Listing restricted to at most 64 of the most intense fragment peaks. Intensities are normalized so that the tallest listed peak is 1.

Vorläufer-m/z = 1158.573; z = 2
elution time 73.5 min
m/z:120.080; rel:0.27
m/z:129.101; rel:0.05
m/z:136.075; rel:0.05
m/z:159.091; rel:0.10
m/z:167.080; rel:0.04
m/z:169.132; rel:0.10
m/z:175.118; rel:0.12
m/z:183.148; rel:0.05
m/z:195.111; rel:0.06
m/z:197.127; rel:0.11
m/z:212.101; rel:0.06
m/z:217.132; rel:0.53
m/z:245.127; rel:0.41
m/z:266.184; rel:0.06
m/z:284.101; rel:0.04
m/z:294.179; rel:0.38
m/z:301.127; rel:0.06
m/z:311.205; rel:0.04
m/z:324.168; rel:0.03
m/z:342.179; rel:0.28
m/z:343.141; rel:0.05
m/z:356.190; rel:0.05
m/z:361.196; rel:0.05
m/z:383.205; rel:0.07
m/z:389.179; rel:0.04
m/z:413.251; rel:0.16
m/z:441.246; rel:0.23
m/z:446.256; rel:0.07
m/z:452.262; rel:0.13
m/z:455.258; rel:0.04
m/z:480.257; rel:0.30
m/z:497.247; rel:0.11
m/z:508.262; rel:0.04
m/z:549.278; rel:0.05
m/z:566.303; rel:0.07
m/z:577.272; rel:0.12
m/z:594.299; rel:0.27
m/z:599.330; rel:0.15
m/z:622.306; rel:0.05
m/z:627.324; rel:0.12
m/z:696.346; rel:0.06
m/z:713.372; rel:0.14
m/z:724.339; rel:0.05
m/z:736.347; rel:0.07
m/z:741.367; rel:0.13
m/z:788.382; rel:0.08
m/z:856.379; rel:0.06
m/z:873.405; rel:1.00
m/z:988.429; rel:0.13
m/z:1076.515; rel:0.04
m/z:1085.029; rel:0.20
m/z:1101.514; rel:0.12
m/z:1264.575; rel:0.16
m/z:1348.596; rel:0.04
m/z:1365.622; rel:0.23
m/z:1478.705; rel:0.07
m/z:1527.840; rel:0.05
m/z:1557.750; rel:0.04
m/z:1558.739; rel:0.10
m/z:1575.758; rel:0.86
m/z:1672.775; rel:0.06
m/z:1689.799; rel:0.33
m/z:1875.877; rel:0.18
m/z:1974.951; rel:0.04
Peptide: FPPVWNPITYLDHNNFWR 0.99
PTMs: none | Chemical formula: C113H150N28O26 | Monoisotopic mass: 2315.1276 Da | Bonds covered: 17 of 17 | Protein: Amine oxidase [flavin-containing] B (MAOB, P27338) | Location: 103-120 | Protein's organism: Homo sapiens | Measured neutral mass: 2315.131 Da
Peak labels: 120.080 immonium F; 136.075 immonium Y; 159.091 immonium W; 169.132 int(PV-CO); 175.118 y1+; 195.111 int(PP); 197.127 int(PV); 212.101 int(NP); 217.132 a2+; 245.127 b2+; 294.179 int(PPV); 301.127 int(WN); 324.168 b3-H2O+; 342.179 b3+; 361.196 y2+; 383.205 int(PVW); 413.251 a4+; 441.246 b4+; 480.257 int(PPVW); 497.247 int(PVWN); 508.262 y3+; 594.299 int(PPVWN); 599.330 a5+; 622.306 y4+; 627.324 b5+; 713.372 a6+; 724.339 b6-NH3+; 736.347 y5+; 741.367 b6+; 788.382 y12++; 856.379 y6-NH3+; 873.405 y6+; 988.429 y7+; 1076.515 y17-NH3++; 1085.029 y17++; 1101.514 y8+; 1264.575 y9+; 1348.596 y10-NH3+; 1365.622 y10+; 1478.705 y11+; 1557.750 y12-H2O+; 1558.739 y12-NH3+; 1575.758 y12+; 1672.775 y13-NH3+; 1689.799 y13+; 1875.877 y14+; 1974.951 y15+

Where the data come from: Taxon: Homo sapiens. Recorded for this sample: clinical group: histologically normal; time: fetal; material: liver; extract: basic reversed-phase peptide fractionation; method: basic reversed-phase fractionation, LTQ Orbitrap Elite; fraction: 04. For these spectra the fragmentation method was HCD.